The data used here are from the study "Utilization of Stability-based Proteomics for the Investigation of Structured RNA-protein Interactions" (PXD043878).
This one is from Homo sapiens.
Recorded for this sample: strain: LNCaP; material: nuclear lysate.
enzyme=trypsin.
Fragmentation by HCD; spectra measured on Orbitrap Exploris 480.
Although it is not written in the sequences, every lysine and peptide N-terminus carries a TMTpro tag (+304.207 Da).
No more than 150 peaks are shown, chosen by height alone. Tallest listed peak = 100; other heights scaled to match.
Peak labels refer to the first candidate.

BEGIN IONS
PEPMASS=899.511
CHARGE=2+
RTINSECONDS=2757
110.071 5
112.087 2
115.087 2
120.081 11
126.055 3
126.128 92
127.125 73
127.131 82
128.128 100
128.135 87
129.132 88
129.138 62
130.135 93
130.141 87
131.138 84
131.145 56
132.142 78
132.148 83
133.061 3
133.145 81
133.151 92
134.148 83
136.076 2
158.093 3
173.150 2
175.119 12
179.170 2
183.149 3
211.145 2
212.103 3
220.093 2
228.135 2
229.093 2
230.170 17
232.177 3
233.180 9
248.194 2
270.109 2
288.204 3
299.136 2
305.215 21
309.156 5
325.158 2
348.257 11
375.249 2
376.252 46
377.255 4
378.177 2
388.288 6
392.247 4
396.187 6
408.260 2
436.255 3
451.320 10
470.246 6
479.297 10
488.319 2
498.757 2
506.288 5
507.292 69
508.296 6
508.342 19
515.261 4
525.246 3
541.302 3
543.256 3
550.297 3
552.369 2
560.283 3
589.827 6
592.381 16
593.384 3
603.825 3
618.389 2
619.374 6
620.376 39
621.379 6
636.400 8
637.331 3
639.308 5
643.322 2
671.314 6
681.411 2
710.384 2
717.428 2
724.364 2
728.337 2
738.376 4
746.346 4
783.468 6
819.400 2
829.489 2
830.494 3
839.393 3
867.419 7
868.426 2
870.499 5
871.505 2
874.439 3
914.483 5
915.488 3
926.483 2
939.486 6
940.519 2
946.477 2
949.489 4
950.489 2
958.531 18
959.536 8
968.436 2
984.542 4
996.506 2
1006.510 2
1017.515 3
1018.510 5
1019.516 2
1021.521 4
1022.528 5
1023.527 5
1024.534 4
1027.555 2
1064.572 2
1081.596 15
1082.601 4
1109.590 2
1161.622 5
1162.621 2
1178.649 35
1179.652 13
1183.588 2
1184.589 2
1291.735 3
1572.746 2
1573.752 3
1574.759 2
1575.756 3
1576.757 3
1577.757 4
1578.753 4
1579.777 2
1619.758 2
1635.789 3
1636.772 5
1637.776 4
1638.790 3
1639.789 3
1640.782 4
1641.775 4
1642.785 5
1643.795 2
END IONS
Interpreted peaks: 451.320 y1 +K, 508.342 y2 +G, 636.400 y3 +Q, 783.468 y4 +F, 870.499 y5 +S, 984.542 y6 +N, 1081.596 y7 +P, 541.302 y7^2+, 1178.649 y8 +P, 589.827 y8^2+, 1291.735 y9 +L, 376.252 b1 +A, 507.292 b2 +M, 620.376 b3 +L, 717.428 b4 +P, 618.389 y3-H2O, 619.374 y3-NH3, 1064.572 y7-NH3, 1161.622 y8-NH3, 348.257 a1, 479.297 a2, 592.381 a3, 183.149 int. LP-CO, 211.145 int. LP, 212.103 int. PN, 299.136 int. PNS, 309.156 int. PPN, 396.187 int. PPNS, 543.256 int. PPNSF, 671.314 int. PPNSFQ, 120.081 imm. F, 305.215 tag ion, 126.128 reporter, 127.125 reporter, 127.131 reporter, 128.128 reporter, 128.135 reporter, 129.132 reporter, 129.138 reporter, 130.135 reporter, 130.141 reporter, 131.138 reporter, 131.145 reporter, 132.142 reporter, 132.148 reporter, 133.145 reporter, 133.151 reporter, 134.148 reporter, 377.255 b1 M+1, 508.296 b2 M+1, 593.384 a3 M+1, 621.379 b3 M+1, 871.505 y5 M+1, 1082.601 y7 M+1, 1162.621 y8-NH3 M+1, 1179.652 y8 M+1
Proposed sequence: AMLPPNSFQGK, near certain
Elemental formula: C69[13C]14H134N16[15N]4O21S | Intensity explained: 84% | Backbone bonds with an ion: 10 of 10 | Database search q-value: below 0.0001 | Taxon: Homo sapiens | Stretches of unproven order: none